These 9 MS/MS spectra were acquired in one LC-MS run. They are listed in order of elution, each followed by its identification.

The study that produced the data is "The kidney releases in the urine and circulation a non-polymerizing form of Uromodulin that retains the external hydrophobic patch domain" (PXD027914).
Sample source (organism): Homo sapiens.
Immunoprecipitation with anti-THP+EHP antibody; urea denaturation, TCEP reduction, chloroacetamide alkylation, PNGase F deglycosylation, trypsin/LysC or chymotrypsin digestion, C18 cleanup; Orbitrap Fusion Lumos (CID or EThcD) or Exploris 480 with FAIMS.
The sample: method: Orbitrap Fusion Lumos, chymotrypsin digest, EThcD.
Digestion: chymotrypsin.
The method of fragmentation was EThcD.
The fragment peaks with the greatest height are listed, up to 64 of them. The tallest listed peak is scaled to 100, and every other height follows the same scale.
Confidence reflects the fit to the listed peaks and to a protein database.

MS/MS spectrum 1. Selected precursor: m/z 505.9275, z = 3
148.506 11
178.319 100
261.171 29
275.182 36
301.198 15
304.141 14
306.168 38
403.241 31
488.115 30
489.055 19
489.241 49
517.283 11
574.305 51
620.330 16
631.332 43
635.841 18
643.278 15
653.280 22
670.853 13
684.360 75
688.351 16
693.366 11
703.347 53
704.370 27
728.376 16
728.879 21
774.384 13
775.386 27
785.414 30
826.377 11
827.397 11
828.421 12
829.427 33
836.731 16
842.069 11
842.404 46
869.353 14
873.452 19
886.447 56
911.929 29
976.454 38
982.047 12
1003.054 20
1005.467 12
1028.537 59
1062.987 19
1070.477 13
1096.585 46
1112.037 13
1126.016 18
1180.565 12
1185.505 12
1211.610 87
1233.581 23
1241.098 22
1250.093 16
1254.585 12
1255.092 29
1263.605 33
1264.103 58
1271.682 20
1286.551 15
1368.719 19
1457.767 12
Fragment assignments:
306.168  z2
489.241  c4
631.332  z5
635.841  z11²⁺
684.360  c12²⁺
688.351  z6
704.370  y6
774.384  y7-NH3
775.386  z7
828.421  c7-H
829.427  c7
886.447  c8
1028.537  z9
1096.585  c10
1211.610  c11
1271.682  z11+H
Putative peptide: DNNKRPSGIPDRF
ID confidence: 99%
Not ruled out: none

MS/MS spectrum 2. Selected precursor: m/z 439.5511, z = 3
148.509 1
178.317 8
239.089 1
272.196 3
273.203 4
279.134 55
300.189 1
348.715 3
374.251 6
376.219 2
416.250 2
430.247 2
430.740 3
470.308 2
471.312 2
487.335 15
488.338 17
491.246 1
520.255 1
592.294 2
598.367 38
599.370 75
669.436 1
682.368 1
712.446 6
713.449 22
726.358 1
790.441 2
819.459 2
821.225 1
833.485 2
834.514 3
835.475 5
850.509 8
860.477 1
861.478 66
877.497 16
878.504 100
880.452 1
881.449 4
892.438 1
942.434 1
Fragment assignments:
279.134  b5-H2O²⁺
376.219  c3
491.246  c4
520.255  c9²⁺
592.294  c5
726.358  z6
892.438  c8
942.434  z8
Putative peptide: EKTDTDGKFLY
ID confidence: 90%
Not ruled out: none

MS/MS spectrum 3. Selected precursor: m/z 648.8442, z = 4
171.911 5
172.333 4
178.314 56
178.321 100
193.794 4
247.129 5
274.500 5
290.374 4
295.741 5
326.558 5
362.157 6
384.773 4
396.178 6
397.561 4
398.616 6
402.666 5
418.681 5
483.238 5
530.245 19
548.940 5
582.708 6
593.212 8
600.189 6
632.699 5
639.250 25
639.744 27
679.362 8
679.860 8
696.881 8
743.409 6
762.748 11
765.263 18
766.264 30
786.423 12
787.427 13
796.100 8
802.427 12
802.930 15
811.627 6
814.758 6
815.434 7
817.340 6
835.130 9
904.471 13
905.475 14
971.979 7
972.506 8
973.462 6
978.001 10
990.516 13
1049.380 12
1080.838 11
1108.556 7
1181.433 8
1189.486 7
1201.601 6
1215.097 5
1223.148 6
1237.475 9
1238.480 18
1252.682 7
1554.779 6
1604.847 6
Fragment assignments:
679.362  c12²⁺
679.860  c12²⁺+i
696.881  z12²⁺
743.409  c13²⁺
762.748  c20³⁺
786.423  c7
802.427  z14²⁺
802.930  z14²⁺+i
815.434  c22³⁺
904.471  z16²⁺
978.001  z17²⁺
990.516  c9
1108.556  z10
1201.601  c11
1252.682  y11
1604.847  z14+H
Putative peptide: VPPRDGFFGNPRKSKLIC(+57.02)QATGF
ID confidence: 90%
Not ruled out: none

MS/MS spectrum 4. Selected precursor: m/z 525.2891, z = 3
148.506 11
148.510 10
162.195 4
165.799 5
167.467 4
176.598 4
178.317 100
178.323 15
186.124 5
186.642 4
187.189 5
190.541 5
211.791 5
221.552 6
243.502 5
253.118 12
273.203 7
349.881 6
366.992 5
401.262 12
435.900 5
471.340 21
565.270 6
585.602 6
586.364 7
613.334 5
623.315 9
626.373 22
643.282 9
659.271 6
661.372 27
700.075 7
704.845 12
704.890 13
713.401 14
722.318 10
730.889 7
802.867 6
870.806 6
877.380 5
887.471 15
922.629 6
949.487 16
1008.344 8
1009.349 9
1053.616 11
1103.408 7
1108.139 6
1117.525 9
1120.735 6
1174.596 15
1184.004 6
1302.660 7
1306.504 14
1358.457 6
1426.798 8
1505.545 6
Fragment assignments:
273.203  c2
401.262  c3
626.373  c6
949.487  z8
1053.616  c10
1174.596  z11
1302.660  z12
Putative peptide: VRQAPGKGLEWIGY
ID confidence: 90%
Not ruled out: none

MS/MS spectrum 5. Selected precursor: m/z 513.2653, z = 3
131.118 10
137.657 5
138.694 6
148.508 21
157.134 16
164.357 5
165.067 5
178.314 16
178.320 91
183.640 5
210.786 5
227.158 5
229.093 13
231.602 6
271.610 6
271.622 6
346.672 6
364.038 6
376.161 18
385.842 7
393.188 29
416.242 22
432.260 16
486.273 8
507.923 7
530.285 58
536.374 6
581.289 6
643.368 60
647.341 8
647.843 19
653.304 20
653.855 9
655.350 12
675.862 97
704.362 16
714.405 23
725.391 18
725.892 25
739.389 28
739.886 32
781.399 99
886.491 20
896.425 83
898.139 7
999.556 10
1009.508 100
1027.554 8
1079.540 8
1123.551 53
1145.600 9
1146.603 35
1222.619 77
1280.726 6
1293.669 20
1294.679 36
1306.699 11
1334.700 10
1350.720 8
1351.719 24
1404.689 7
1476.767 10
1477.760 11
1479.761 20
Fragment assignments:
229.093  b2
376.161  b3
393.188  c3
416.242  z3
432.260  y3
530.285  z4
643.368  z5
647.341  z10²⁺
653.304  c5
655.350  y10²⁺
675.862  c11²⁺
704.362  z11²⁺
781.399  c6
886.491  z7
896.425  c7
999.556  y8
1009.508  c8
1123.551  c9
1145.600  y9-NH3
1146.603  z9
1222.619  c10
1293.669  z10
1294.679  z10+H
1350.720  c11
Putative peptide: NNFYPKDINVKW
ID confidence: 99%
Not ruled out: none

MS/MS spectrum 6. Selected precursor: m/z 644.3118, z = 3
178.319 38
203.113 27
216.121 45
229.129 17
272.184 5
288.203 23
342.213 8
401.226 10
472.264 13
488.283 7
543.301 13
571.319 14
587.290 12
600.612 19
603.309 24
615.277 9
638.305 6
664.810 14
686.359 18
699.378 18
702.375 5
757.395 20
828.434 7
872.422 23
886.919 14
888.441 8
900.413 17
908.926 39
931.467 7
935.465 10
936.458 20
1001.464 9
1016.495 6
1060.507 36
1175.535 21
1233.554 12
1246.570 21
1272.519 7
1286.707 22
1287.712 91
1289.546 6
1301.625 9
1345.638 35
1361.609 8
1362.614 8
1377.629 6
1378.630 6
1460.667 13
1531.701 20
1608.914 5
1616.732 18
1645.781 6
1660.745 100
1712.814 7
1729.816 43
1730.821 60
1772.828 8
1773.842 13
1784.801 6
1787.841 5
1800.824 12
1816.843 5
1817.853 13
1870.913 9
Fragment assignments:
203.113  c2
272.184  z2
288.203  y2
401.226  z3
472.264  z4
488.283  y4
571.319  c6
587.290  z5
603.309  y5
638.305  parent-H2O³⁺
686.359  z6
699.378  c7
702.375  y6
757.395  z7
872.422  z8
888.441  y8
900.413  b17²⁺
908.926  c17²⁺
931.467  c9
1001.464  z9
1060.507  c10
1175.535  c11
1233.554  z11
1246.570  c12
1345.638  c13
1361.609  z12
1362.614  z12+H
1377.629  y12
1378.630  y12+i
1460.667  c14
1531.701  c15
1660.745  c16
1729.816  z16
1730.821  z16+H
1787.841  z17+H
1816.843  c17
Putative peptide: QGTPVAQMTEDAVDAERL
ID confidence: 99%
Not ruled out: none

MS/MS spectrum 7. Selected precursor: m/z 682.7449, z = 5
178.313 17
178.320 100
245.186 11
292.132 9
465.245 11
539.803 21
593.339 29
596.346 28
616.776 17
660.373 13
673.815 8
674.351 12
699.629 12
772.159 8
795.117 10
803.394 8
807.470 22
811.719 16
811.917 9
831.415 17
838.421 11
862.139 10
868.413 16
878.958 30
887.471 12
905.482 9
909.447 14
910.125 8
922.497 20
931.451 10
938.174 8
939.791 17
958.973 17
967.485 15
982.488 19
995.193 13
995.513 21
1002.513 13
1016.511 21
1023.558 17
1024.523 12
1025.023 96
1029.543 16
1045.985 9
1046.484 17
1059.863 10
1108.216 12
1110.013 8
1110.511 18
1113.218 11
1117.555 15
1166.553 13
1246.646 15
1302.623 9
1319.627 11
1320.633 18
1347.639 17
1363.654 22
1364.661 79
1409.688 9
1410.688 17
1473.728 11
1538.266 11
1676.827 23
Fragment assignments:
465.245  c4
539.803  c9²⁺
593.339  c5
596.346  c10²⁺
660.373  c12²⁺
807.470  c7
922.497  c8
938.174  c26³⁺
1045.985  y19-NH3²⁺
1046.484  z19²⁺
1108.216  z30³⁺
1110.013  y21-NH3²⁺
1110.511  z21²⁺
1166.553  y22-NH3²⁺
1302.623  z24²⁺
1409.688  z26²⁺
1473.728  z27²⁺
Putative peptide: AFTQKTIDRLAGKPTHINVSVVM(+15.99)AEADGTC(+57.02)Y
ID confidence: 90%
Not ruled out: none

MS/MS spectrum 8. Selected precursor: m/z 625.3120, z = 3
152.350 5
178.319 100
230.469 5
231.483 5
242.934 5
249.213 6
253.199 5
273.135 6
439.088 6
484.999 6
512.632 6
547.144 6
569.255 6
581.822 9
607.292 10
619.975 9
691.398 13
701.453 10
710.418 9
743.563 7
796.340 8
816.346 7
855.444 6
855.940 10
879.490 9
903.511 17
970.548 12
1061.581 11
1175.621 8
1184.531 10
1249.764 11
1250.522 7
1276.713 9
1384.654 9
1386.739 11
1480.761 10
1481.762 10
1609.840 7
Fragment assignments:
569.255  y5
691.398  c7
1061.581  c11
1175.621  c12
1184.531  z11
1384.654  z13
1480.761  c15
1481.762  c15+i
Putative peptide: SLSSVVTVPSSNFGTQTY
ID confidence: 90%
Not ruled out: none

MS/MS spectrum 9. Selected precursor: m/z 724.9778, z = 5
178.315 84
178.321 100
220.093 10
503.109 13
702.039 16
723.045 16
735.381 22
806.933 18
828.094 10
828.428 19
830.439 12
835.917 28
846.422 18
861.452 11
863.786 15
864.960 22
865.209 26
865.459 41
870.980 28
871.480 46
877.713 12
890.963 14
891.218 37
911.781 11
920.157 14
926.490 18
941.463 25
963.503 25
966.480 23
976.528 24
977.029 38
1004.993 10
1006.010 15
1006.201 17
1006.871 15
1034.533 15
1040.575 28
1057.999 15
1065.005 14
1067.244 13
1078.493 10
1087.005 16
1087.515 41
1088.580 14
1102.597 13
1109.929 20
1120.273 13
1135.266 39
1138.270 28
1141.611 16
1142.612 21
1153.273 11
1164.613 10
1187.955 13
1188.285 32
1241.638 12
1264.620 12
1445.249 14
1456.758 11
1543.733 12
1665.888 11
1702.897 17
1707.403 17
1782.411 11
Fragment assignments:
220.093  c2
735.381  z6
806.933  c15²⁺
835.917  z14²⁺
846.422  c8
870.980  c16²⁺
871.480  c16²⁺+i
920.157  c25³⁺
941.463  z16²⁺
976.528  c18²⁺
977.029  c18²⁺+i
1034.533  z9
1040.575  c19²⁺
1067.244  c29³⁺
1109.929  c30³⁺
1141.611  c11
1142.612  c11+i
1264.620  z11
1456.758  c14
1543.733  z13+H
Putative peptide: DSDPITVTVPVEVSRKNPKFMETVAEKALQEY
ID confidence: 90%
Not ruled out: none